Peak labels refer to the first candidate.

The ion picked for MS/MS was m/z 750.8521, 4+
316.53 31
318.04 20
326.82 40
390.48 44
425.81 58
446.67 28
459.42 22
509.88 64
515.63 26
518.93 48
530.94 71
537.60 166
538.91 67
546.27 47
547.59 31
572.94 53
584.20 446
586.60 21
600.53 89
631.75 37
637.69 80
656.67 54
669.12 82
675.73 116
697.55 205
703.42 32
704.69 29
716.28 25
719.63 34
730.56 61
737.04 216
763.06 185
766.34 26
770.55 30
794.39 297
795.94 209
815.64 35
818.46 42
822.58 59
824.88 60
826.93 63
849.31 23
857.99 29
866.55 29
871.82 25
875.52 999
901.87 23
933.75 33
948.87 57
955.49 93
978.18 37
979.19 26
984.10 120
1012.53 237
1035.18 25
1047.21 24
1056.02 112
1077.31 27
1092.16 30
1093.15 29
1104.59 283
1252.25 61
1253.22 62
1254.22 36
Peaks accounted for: 794.39 b4 | 901.87 b14++ | 795.94 b12-H2O++
Interpretation: (tmt)-C(cam)FPC(cam)PSGGC(cam)PQMGHYADRYPGK(tmt) [0.90]
Formula: C124[13C]8H196N34[15N]2O36S4; Bonds covered: 2 of 21; Protein: Pancreatic triacylglycerol lipase (PNLIP, P16233); Organism: Homo sapiens

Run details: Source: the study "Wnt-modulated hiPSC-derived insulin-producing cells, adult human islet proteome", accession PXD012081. Sample from Homo sapiens. Sample details: run type: fraction series; material: hiPSC-derived pancreatic endocrine cells and adult pancreatic islets (mixed in TMT pool); extract: basic pH reversed-phase peptide fraction. Peptides were generated by digestion with trypsin. Data were collected with CID fragmentation on Orbitrap Fusion. Fragment tolerance: 0.5 m/z.